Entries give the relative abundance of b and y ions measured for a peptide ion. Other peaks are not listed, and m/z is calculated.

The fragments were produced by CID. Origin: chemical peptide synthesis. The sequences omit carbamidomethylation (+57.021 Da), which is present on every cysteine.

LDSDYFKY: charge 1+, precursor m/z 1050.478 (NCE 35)
310.176	18	y_2
316.150	4	b_3
431.177	29	b_4
457.245	48	y_3
594.241	50	b_5
620.308	48	y_4
735.335	65	y_5
741.309	100	b_6
822.367	2	y_6
869.404	40	b_7

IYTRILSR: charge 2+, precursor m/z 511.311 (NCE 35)
175.119	52	y_1
244.663	15	y_4++
262.151	31	y_2
277.155	38	b_2
322.714	10	y_5++
373.238	33	y_6++
375.235	27	y_3
378.202	23	b_3
380.739	8	b_6++
424.255	8	b_7++
454.769	46	y_7++
488.319	100	y_4
534.303	29	b_4
644.420	4	y_5
647.388	19	b_5
745.468	12	y_6
760.472	60	b_6
847.504	69	b_7

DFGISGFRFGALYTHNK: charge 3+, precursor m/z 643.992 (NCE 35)
263.103	7	b_2
320.124	14	b_3
388.208	2	y_6++
433.208	5	b_4
499.262	2	y_4
520.240	3	b_5
577.262	1	b_6
578.283	2	b_11++
603.823	2	y_10++
634.825	6	b_12++
662.326	4	y_5
677.357	4	y_11++
705.867	22	y_12++
716.356	1	b_13++
749.383	100	y_13++
775.410	2	y_6
805.926	11	y_14++
834.436	65	y_15++
835.410	22	b_15++
892.431	2	b_16++
1155.558	1	b_11

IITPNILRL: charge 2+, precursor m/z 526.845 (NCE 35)
227.175	35	b_2
288.203	4	y_2
328.223	30	b_3
363.237	6	y_6++
401.287	6	y_3
413.761	74	y_7++
461.298	35	b_8++
470.303	3	y_8++
514.371	2	y_4
652.403	3	b_6
725.467	62	y_6
765.487	2	b_7
826.515	100	y_7
921.588	2	b_8
939.599	2	y_8

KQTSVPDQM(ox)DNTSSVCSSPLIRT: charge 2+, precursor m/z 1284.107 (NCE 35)
544.309	44	b_5
599.388	33	y_5
686.420	17	y_6
756.389	72	b_7
773.452	22	y_7
933.482	56	y_8
1012.457	33	y_18++
1032.551	17	y_9
1033.444	11	b_19++
1061.991	6	y_19++
1119.583	28	y_10
1146.510	56	b_10
1156.031	6	y_21++
1206.615	22	y_11
1220.060	28	y_22++
1224.578	39	b_22++
1260.552	6	b_11
1307.662	17	y_12
1421.705	100	y_13
1536.732	17	y_14
1634.733	11	b_15
1683.768	6	y_15
1794.763	28	b_16
1811.826	50	y_16

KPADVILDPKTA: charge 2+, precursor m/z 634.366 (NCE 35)
226.155	17	b_2
312.689	2	b_6++
412.219	2	b_4
416.250	59	y_4
486.274	1	y_9++
511.287	2	b_5
521.793	2	y_10++
531.277	1	y_5
539.319	11	b_10++
570.319	7	y_11++
589.843	14	b_11++
624.372	2	b_6
737.456	4	b_7
757.445	2	y_7
852.483	100	b_8
856.514	1	y_8
949.535	2	b_9
1042.578	2	y_10
1077.630	2	b_10
1139.631	2	y_11

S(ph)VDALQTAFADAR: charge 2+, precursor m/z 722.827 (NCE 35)
246.156	4	y_2
267.074	2	b_2
325.666	1	y_6++
361.183	4	y_3
376.190	2	y_7++
382.101	4	b_3
432.220	8	y_4
440.220	2	y_8++
453.138	6	b_4
496.762	2	y_9++
532.280	2	y_10++
566.222	5	b_5
579.289	19	y_5
589.794	5	y_11++
639.328	3	y_12++
650.326	12	y_6
694.281	100	b_6
751.373	13	y_7
795.328	2	b_7
866.366	2	b_8
879.432	18	y_8
992.516	7	y_9
1013.434	1	b_9
1063.553	3	y_10
1084.471	1	b_10
1178.580	2	y_11
1199.498	2	b_11
1270.535	1	b_12

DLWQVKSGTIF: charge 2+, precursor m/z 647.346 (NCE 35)
229.118	11	b_2
279.170	13	y_2
326.687	1	y_6++
376.221	2	y_7++
380.218	2	y_3
415.198	35	b_3
429.229	5	b_7++
437.239	5	y_4
440.250	4	y_8++
508.264	17	b_9++
524.271	48	y_5
533.290	100	y_9++
543.256	38	b_4
564.806	44	b_10++
589.832	12	y_10++
652.366	28	y_6
751.435	73	y_7
770.420	15	b_6
857.452	11	b_7
879.493	60	y_8
914.473	7	b_8
1015.521	44	b_9
1065.573	13	y_9
1128.605	30	b_10

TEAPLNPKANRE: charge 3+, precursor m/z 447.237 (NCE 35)
231.098	13	b_2
302.135	3	b_3
519.788	29	y_9++
555.307	100	y_10++
619.828	3	y_11++

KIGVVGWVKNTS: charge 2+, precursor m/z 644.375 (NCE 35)
207.098	4	y_2
242.186	9	b_2
299.208	5	b_3
321.140	9	y_3
367.695	1	y_6++
370.726	17	b_7++
396.206	3	y_7++
398.276	33	b_4
449.235	50	y_4
484.308	10	b_9++
495.274	1	y_9++
497.345	55	b_5
523.785	4	y_10++
541.329	33	b_10++
548.304	45	y_5
554.366	17	b_6
580.327	9	y_11++
591.853	63	b_11++
734.383	14	y_6
740.445	59	b_7
791.405	71	y_7
839.514	100	b_8
890.473	65	y_8
967.609	79	b_9
989.541	5	y_9
1046.563	67	y_10
1081.652	5	b_10
1159.647	29	y_11

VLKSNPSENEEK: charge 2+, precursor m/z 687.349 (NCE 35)
276.155	10	y_2
341.255	8	b_3
405.198	1	y_3
416.688	2	y_7++
428.287	7	b_4
485.254	1	b_9++
519.241	19	y_4
542.330	12	b_5
549.775	2	b_10++
581.273	1	y_10++
614.296	3	b_11++
637.815	1	y_11++
639.382	3	b_6
648.284	5	y_5
726.414	2	b_7
735.316	7	y_6
832.368	100	y_7
855.457	13	b_8
946.411	26	y_8
969.500	4	b_9
1033.443	49	y_9
1098.543	28	b_10
1227.585	18	b_11

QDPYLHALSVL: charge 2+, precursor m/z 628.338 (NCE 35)
231.170	6	y_2
244.093	13	b_2
318.202	33	y_3
320.195	15	y_6++
341.146	4	b_3
413.198	8	b_7++
431.286	12	y_4
458.269	6	y_8++
469.740	77	b_8++
502.324	6	y_5
504.209	17	b_4
506.795	56	y_9++
513.256	13	b_9++
562.790	54	b_10++
564.308	15	y_10++
639.382	6	y_6
752.466	6	y_7
754.352	15	b_6
825.389	12	b_7
915.530	4	y_8
938.473	100	b_8
1012.583	50	y_9
1025.505	15	b_9
1124.573	4	b_10

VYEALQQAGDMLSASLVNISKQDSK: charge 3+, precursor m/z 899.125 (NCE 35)
263.139	3	b_2
392.182	5	b_3
460.246	2	y_8++
463.219	6	b_4
477.230	5	y_4
576.303	13	b_5
605.325	3	y_5
609.838	1	y_11++
645.357	3	y_12++
688.873	6	y_13++
692.357	5	y_6
704.361	11	b_6
745.415	8	y_14++
805.441	4	y_7
810.935	13	y_15++
832.420	13	b_7
868.448	11	y_16++
919.484	5	y_8
932.478	92	y_18++
960.479	2	b_9
996.507	85	y_19++
1018.553	4	y_9
1060.536	100	y_20++
1075.505	2	b_10
1110.073	1	b_21++
1117.078	59	y_21++
1131.637	2	y_10
1152.597	56	y_22++
1206.546	2	b_11
1217.118	41	y_23++
1218.669	2	y_11
1231.615	3	b_23++
1289.706	2	y_12
1298.650	3	y_24++
1376.738	3	y_13